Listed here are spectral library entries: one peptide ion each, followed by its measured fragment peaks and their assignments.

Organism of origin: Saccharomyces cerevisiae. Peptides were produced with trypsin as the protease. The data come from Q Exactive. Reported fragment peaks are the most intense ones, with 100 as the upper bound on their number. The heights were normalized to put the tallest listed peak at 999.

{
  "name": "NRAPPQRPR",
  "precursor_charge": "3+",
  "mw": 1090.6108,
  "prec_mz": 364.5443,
  "mz_array": [86.0973,87.0558,88.0399,110.0717,112.0873,115.0872,129.1021,136.5892,141.1024,157.0724,169.0967,171.5981,175.1194,195.0887,197.6131,212.1031,212.1398,214.6411,220.1240,237.0986,254.1250,255.1458,268.6508,271.1515,272.1722,274.1354,310.1691,314.1935,325.1622,327.1957,333.5127,339.1889,342.1885,344.8633,352.8661,353.1956,358.5418,358.8694,367.2099,375.7226,394.2198,410.7317,411.2424,439.2420,459.2575,468.2635,480.7776,485.7739,497.2929,522.2805,537.8024,539.3057,594.3384,601.3198,619.3256,636.3578,653.3832,664.3525,681.3791,733.4213],
  "intensity_array": [18,102,121,19,183,68,18,28,19,33,18,65,190,20,21,37,22,20,191,39,154,33,39,221,353,20,22,108,64,97,185,25,999,23,35,39,35,561,117,374,24,73,546,86,73,186,99,159,23,162,22,203,25,35,29,272,90,61,21,22],
  "ion": ["","a1+","","","immonium R-NH3","","","y2++","AP-CO internal","","AP internal","b3++","y1+","","","","","y3++","b4++","","b2-NH3+","y2-NH3+","b5++","b2+","y2+","","","a3+","b3-NH3+","y5++","","","b3+","","","","p-H2O+++","p-NH3+++","y6-NH3++","y6++","","b7++","y7++","b4+","b8++","","y8-NH3++","","","","","y4-NH3+","","","","y5-NH3+","y5+","b6+","",""]
}
Conf.: 99%

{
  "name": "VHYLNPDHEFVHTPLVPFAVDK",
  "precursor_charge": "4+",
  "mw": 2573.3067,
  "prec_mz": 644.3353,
  "mz_array": [181.0963,183.1483,185.1279,185.1642,187.1433,199.0704,199.1075,199.1795,209.1387,211.1433,213.0864,213.1588,215.1384,217.0811,217.1335,220.1075,226.1171,227.1754,228.5553,235.1086,237.1344,243.1311,245.1281,249.1582,262.1395,277.1528,284.1238,301.1288,310.2125,315.2004,316.1645,338.6838,355.1976,383.1919,400.1958,412.2550,415.2296,430.2635,432.2460,484.2344,524.2524,579.3115,597.3196,598.2834,614.3823,626.7903,627.3162,658.3528,676.3649,684.3831,727.3276,775.4257,795.4001,824.5290,888.5045,985.5740,986.5641,1114.5590,1252.5720,1253.5859,1351.6400],
  "intensity_array": [77,276,104,103,209,59,59,89,94,363,107,73,55,90,53,205,51,51,52,53,655,70,99,192,98,82,239,96,78,81,278,81,60,107,268,227,111,95,69,77,63,226,104,64,181,75,190,63,999,62,176,231,104,76,75,333,101,67,67,74,91],
  "ion": ["TP-H2O internal","PL-CO internal","","LV-CO internal","","","TP internal","","a2+","PL internal","PD internal","LV internal","","","PF-CO internal","","","","","","b2+","","PF internal","YL-CO internal","y2+","YL internal","","HY internal","PLV internal","","PFA internal","y6++","","","b3+","","","","y4+","","","y5+","","","","b10++","b5+","y6-H2O+","y6+","","","y7+","","","y8+","y9+","","","b10+","b10+ iso1","b11+"]
}
Conf.: 99%

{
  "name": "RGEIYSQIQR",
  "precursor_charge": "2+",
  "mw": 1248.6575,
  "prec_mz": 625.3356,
  "mz_array": [87.0557,101.0711,110.0711,112.0869,129.1020,136.0752,157.1083,158.0923,173.1290,175.1185,197.1292,201.1229,235.1431,263.1378,286.1495,292.1284,472.2863,472.3461,485.7478,616.3160,616.8186,658.3455,759.3948,834.4079,860.4447,907.5059,920.5129,947.4908,970.4871,988.5022,1075.5381,1093.5665],
  "intensity_array": [71,490,102,122,450,760,153,117,145,791,78,148,583,146,242,260,728,95,142,85,786,498,599,282,999,117,95,233,95,548,151,280],
  "ion": ["","immonium Q","","immonium R-NH3","","immonium Y","y1-H2O+","y1-NH3+","","y1+","","","","","y2-NH3+","","","","","","p-NH3++","","","b7+","","y7+","","b8+","","","b9+","y9+"]
}
Conf.: 99%

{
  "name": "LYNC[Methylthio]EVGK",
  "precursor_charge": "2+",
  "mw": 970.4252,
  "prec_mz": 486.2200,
  "mz_array": [70.0657,72.0813,74.0605,84.0447,84.0811,86.0968,87.0557,88.0397,91.0546,101.0712,102.0551,110.0713,120.0808,128.0819,129.1021,130.0862,136.0755,145.0968,147.1125,169.1328,171.1129,171.1482,173.1281,175.1186,186.1230,197.1278,199.1799,201.1226,204.1339,216.1334,221.0910,227.1747,229.1172,231.1125,234.1442,244.1659,249.1227,249.1589,251.1021,258.1445,259.1076,264.0468,277.1538,278.1149,279.0468,296.1089,301.1304,303.2018,345.1757,348.6806,363.1864,393.0888,422.1682,432.2427,476.2700,492.1555,533.2189,533.2912,536.7827,556.1487,581.2398,678.2551,695.1718,695.2831,696.2621,696.3525,858.3469],
  "intensity_array": [83,107,23,62,149,981,49,46,28,29,51,93,160,30,224,62,999,19,128,12,24,12,94,28,62,10,24,25,131,21,13,22,11,88,93,18,93,388,10,12,12,106,45,16,18,33,46,124,66,21,39,155,24,29,39,32,16,195,35,22,66,41,11,245,26,70,101],
  "ion": ["","immonium V","","immonium E-H2O","immonium K-NH3","immonium L/I","immonium N","","","","immonium E","","","","y1-H2O+","y1-NH3+","immonium Y","","y1+","","","","","","y2-H2O+","","","EV-CO internal","y2+","","","","EV internal","","","","","a2+","","","","NC[Methylthio] internal","b2+","YN internal","C[Methylthio]E internal","","","y3+","","","","NC[Methylthio]E internal","","y4+","","NC[Methylthio]EV internal","","","","YNC[Methylthio]E internal","y5+","y6-NH3+","","y6+","","","y7+"]
}
Conf.: 99%

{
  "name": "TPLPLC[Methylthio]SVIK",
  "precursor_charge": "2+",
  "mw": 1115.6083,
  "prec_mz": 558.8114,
  "mz_array": [84.0444,84.0804,86.0965,87.0552,97.4783,113.0596,120.0805,123.0804,129.1017,147.1116,154.0958,155.0807,171.1121,181.0979,182.0913,183.0758,183.1117,183.1483,187.1427,199.1064,211.1427,215.1385,229.0914,262.1169,294.1801,296.1339,297.1172,298.1739,301.2255,312.1904,316.1873,348.1260,360.1410,366.1383,379.2302,383.1642,394.1364,403.2178,411.1582,447.1695,495.1963,496.1783,512.2214,513.2089,528.2267,530.2441,541.2041,546.2357,595.2875,659.3172,708.3700,805.4247,918.4976],
  "intensity_array": [40,51,999,144,153,41,388,55,154,78,42,73,404,46,42,170,73,387,203,475,187,257,162,143,54,65,239,61,51,167,56,60,52,601,72,285,339,241,367,90,52,78,83,52,209,69,147,89,77,80,86,987,133],
  "ion": ["","immonium K-NH3","immonium L/I","","","","","","y1-H2O+","y1+","","","a2+","b2-H2O+","","","","","","b2+","","","","","b3-H2O+","","","","","b3+","","","PLC[Methylthio] internal","","","","","y7++","","PLC[Methylthio]S internal","","","","","","","","PLC[Methylthio]SV internal","y5+","PLC[Methylthio]SVI internal","y6+","y7+","y8+"]
}
Conf.: 99%

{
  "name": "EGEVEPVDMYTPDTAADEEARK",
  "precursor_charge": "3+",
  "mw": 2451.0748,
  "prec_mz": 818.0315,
  "mz_array": [169.0601,169.1326,183.1120,187.0704,197.1280,209.1378,229.1173,244.1649,270.1073,298.1018,312.1542,316.1129,351.1652,367.1972,369.1751,374.2479,397.1696,415.1864,423.1856,443.1927,526.2200,578.2631,601.7892,602.2847,606.2584,632.3320,689.2960,700.7103,707.3058,731.5743,747.3690,809.8732,856.8773,889.4305,954.9318,990.4832,1092.4659,1105.5001,1202.5624,1303.6191,1304.6046,1466.6823,1467.6531,1712.7314,1713.7101],
  "intensity_array": [93,91,70,210,76,42,227,56,74,328,552,427,220,44,155,61,159,51,191,179,58,159,58,59,61,66,169,51,59,51,60,49,55,62,206,174,54,66,999,415,198,175,76,140,68],
  "ion": ["b2-H2O+","PV-CO internal","","b2+","PV internal","","EV internal","","","b3-H2O+","PVD internal","b3+","","","","y3+","b4-H2O+","b4+","","PVDM internal","b5-H2O+","","y11++","","PVDMY internal","y5+","","","PVDMYT internal","","y6+","","y15++","y8+","y17++","y9+","","y10+","y11+","y12+","","y13+","","y15+",""]
}
Conf.: 99%